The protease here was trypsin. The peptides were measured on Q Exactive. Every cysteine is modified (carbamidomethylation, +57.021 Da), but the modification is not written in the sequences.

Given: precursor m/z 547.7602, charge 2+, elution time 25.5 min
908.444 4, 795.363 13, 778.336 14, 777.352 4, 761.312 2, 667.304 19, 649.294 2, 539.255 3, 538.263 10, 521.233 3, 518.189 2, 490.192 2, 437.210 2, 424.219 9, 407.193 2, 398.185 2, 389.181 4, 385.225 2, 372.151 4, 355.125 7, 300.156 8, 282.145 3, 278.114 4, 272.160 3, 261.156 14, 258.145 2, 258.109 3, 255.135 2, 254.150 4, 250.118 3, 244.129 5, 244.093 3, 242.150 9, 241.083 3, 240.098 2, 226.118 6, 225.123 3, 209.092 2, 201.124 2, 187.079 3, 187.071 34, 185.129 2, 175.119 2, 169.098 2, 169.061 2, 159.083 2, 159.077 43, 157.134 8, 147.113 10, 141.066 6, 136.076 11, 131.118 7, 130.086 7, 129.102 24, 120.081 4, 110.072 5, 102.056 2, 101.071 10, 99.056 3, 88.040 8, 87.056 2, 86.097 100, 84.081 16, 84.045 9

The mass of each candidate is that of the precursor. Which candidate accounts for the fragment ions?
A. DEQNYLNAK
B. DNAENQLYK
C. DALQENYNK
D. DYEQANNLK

DALQENYNK (C).

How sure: 99%
Fragment matches: {"imm(E-18)": 84.045, "imm(K-17)": 84.081, "imm(L/I)": 86.097, "imm(N)": 87.056, "a1": 88.040, "imm(Q)": 101.071, "imm(E)": 102.056, "y1-18": 129.102, "y1-17": 130.086, "imm(Y)": 136.076, "y1": 147.113, "internal AL-28": 157.134, "a2": 159.077, "b2-18": 169.061, "internal AL": 185.129, "b2": 187.071, "internal QE-18": 240.098, "internal LQ": 242.150, "internal EN": 244.093, "y2-17": 244.129, "internal NY-28": 250.118, "internal QE": 258.109, "y2": 261.156, "a3": 272.160, "internal NY": 278.114, "b3-18": 282.145, "b3": 300.156, "internal QEN": 372.151, "y6-18^2": 389.181, "y6^2": 398.185, "y3-17": 407.193, "y3": 424.219, "y4-17": 521.233, "y4": 538.263, "y5-18": 649.294, "y5": 667.304, "y6-18": 777.352, "y6-17": 778.336, "y6": 795.363, "y7": 908.444}